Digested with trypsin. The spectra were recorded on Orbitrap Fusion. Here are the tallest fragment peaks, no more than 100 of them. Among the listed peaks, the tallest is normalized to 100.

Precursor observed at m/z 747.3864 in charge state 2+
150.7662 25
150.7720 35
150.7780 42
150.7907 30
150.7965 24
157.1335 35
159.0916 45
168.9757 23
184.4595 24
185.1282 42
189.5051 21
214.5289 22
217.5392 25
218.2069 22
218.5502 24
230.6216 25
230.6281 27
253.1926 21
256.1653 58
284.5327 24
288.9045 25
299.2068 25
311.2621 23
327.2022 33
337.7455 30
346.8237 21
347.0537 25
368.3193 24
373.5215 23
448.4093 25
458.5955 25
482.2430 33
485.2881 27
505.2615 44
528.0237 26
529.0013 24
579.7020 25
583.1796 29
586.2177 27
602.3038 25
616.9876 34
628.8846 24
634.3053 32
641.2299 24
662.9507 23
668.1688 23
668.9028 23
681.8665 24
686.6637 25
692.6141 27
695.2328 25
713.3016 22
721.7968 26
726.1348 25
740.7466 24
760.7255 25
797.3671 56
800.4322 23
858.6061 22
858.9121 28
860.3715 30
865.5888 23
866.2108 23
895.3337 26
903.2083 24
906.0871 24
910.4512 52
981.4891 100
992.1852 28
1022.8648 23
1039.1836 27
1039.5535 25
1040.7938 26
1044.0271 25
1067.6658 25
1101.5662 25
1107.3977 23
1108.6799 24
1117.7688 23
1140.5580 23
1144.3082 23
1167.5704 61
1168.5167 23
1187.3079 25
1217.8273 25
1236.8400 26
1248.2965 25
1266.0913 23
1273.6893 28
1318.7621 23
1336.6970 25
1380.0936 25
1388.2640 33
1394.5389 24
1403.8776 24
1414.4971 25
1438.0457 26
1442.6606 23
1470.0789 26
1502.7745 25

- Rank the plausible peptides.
  LAAAWALYETQEK 99%

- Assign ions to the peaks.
  - 505.26: y(4)
- 634.31: y(5)
- 797.37: y(6)
- 910.45: y(7)
- 981.49: y(8)
- 1167.57: y(9)
- 185.13: b(2)
- 256.17: b(3)
- 327.20: b(4)
- 482.24: y(8)-H2O²⁺
- 157.13: a(2)
- 299.21: a(4)
- 159.09: imm. W

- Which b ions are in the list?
  b2, b3 and b4.

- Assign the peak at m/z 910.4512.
  m/z 910.4512 is identified as y(7), representing the last 7 residues (LYETQEK), charge 1+.

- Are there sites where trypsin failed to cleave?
  Zero.